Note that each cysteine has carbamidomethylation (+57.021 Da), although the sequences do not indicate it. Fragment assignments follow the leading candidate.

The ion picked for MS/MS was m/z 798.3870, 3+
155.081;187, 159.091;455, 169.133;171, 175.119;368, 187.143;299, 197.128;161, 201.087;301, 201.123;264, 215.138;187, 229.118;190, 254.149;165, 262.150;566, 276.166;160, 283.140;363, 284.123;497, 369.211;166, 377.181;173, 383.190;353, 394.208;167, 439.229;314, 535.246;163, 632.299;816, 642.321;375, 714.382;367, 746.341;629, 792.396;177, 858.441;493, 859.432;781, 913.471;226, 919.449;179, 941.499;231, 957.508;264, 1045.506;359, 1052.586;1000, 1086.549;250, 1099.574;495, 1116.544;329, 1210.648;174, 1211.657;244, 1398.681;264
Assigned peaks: 155.081 is int PG; 159.091 is imm(W); 175.119 is y1; 201.087 is int AE; 201.123 is a2; 229.118 is b2; 262.150 is y2; 283.140 is int QPG; 377.181 is y3; 439.229 is int PGLGN; 535.246 is y5; 632.299 is y6; 746.341 is y7; 859.432 is y8; 1045.506 is y9; 1116.544 is y10; 1398.681 is y13
Candidates, best first:
1. EVAEQPGLGNPGQAWLNPGTDSR: 99%
Precursor mass error: -0.7 ppm; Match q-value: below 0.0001; Protein's organism: Ruegeria pomeroyi; Residues the ladder does not order: E1-V2, A3-N10, P11-Q13, G19-T20

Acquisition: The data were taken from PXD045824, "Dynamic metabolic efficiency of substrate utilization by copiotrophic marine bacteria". The study's record names Alteromonas macleodii and Ruegeria pomeroyi DSS-3. Conditions of this sample: strain: DSS-3; material: cells; medium: acetate. The digest was prepared with trypsin. These spectra were measured on Orbitrap Fusion.